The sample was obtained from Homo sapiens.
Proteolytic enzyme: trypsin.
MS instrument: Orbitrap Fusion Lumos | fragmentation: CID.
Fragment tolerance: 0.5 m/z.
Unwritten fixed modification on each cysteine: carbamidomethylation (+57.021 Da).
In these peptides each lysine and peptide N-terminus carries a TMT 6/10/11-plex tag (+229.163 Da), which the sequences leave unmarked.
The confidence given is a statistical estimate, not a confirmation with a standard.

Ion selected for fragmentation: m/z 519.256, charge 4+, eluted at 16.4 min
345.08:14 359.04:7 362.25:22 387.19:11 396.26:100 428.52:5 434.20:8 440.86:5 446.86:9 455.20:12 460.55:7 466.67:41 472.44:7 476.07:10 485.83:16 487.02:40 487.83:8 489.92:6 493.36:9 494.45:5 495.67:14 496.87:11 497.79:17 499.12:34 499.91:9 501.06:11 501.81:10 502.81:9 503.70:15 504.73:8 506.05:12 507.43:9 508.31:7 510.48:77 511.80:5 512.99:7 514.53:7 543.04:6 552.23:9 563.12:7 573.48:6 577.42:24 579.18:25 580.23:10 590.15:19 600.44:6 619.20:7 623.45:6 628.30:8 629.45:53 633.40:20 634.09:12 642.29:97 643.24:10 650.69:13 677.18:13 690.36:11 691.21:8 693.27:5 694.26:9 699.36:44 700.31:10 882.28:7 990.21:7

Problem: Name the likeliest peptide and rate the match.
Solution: DMNSPTDRHPDGYLAR (prob. 99%)

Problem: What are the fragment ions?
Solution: y7 2+ at 396.26, b9 2+ at 642.29, y12 2+ at 699.36, y12 3+ at 466.67, b11 3+ at 499.12, y5 at 579.18, y15 3+ at 577.42, y9 3+ at 362.25, b9-H2O 2+ at 633.40, b3 at 590.15, b1 at 345.08, y13 3+ or b7 2+ at 495.67, b4 at 677.18, y11 2+ at 650.69, y5 isotope at 580.23, b2 at 476.07, y6 at 694.26, b7 at 990.21, y3 at 359.04, y10 2+ at 600.44

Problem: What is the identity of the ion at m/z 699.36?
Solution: m/z 699.36 is assigned as y12 2+, that is, the last 12 residues (PTDRHPDGYLAR), charge 2+.